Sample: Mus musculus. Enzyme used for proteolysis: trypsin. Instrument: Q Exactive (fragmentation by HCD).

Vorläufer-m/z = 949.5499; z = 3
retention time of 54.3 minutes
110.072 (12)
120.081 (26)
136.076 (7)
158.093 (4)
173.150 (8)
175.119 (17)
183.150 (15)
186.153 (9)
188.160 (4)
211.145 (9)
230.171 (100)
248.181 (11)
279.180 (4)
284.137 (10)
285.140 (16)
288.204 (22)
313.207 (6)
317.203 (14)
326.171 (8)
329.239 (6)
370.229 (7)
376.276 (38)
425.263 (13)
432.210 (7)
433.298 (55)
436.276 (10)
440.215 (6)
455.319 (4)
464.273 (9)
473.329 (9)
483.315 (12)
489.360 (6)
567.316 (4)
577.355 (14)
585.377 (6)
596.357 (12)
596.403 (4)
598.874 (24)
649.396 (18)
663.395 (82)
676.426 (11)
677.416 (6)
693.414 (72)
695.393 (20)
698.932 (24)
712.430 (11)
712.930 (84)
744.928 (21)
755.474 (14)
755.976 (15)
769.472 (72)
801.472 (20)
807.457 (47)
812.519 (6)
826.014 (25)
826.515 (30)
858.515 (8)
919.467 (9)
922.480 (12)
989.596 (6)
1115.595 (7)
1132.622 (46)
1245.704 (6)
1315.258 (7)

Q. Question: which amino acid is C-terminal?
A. Lysine, written K.

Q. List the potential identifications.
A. [TMT6plex]-M[Oxidation]GLINK[TMT6plex]EEVLLPLDNPYGK[TMT6plex]
P(correct): 99%

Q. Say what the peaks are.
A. {"230.171": "whole tag", "693.414": "y4", "433.298": "y2", "807.457": "y5", "1132.622": "y8", "376.276": "y1", "744.928": "b9^2+", "801.472": "b10^2+", "695.393": "b8^2+", "922.480": "y6", "596.357": "y3", "483.315": "b3-CH4SO", "326.171": "internal PLD", "1115.595": "y8-NH3", "136.076": "Imm-Y", "370.229": "b2-CH4SO", "440.215": "internal PLDN", "1245.704": "y9"}

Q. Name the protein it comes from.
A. Uricase (Uox, P25688), residues 272 to 290.

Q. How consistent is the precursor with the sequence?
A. The computed m/z is 949.5483; the error is therefore +1.6 ppm.

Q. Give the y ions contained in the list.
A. y1, y2, y3, y4, y5, y6, y8 and y9.